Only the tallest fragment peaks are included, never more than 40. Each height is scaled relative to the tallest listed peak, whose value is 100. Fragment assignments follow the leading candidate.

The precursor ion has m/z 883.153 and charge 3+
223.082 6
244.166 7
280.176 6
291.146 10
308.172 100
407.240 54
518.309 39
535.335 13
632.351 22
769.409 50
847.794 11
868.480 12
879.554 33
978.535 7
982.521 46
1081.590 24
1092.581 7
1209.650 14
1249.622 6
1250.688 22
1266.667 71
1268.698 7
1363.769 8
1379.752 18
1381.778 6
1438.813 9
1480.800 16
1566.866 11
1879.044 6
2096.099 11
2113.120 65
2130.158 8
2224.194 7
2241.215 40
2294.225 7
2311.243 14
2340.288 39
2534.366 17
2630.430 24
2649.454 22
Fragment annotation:
518.309,y4
632.351,y5
769.409,y6
868.480,y7
982.521,y8
1081.590,y9
1209.650,y10
1266.667,y11
1379.752,y12
1480.800,y13
2113.120,y19
2241.215,y20
2340.288,y21
308.172,b2
407.240,b3
535.335,b4
1268.698,b11
1381.778,b12
1438.813,b13
1566.866,b14
1879.044,b17
2130.158,b19
2096.099,y19-NH3
2224.194,y20-NH3
1250.688,b11-H2O
1363.769,b12-H2O
280.176,a2
Top candidate: [+57.0215]-LHVKPSISTFTLGQVNVHNPFVR (medium, 75%) / LH[+57.0215]VKPSISTFTLGQVNVHNPFVR (very low, 15%)
Positional isomers that this scan does not fully resolve.
Species: Nematostella vectensis
Precursor neutral mass: 2646.437 Da

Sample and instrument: This sample is of Nematostella vectensis origin. The digesting enzyme was trypsin. The peptides were measured on Q Exactive. Where isotope peaks gave a fragment's charge, it was converted to its singly charged m/z.